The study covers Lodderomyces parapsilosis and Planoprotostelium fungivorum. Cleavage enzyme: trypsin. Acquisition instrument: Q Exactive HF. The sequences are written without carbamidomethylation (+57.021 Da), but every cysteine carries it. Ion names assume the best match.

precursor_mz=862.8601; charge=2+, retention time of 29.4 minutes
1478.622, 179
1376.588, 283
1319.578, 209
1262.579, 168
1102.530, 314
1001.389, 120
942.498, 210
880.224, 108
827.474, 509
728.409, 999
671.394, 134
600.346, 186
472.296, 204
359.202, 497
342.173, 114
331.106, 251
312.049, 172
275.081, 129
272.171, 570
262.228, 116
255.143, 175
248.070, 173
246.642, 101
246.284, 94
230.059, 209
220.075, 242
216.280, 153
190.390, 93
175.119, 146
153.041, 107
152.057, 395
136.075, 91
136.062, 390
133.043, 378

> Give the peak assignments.
133.043 [a1+]; 175.119 [y1+]; 220.075 [a2+]; 230.059 [b2-H2O+]; 248.070 [b2+]; 255.143 [y2-NH3+]; 272.171 [y2+]; 275.081 [internal-GGC]; 331.106 [b3-H2O+]; 342.173 [y3-NH3+]; 359.202 [y3+]; 600.346 [y5+]; 728.409 [y7+]; 827.474 [y8+]; 942.498 [y9+]; 1102.530 [y10+]; 1319.578 [y12+]; 1376.588 [y13+]

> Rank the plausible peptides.
CSTGGCCDVGAQLSPR (secure, 99%)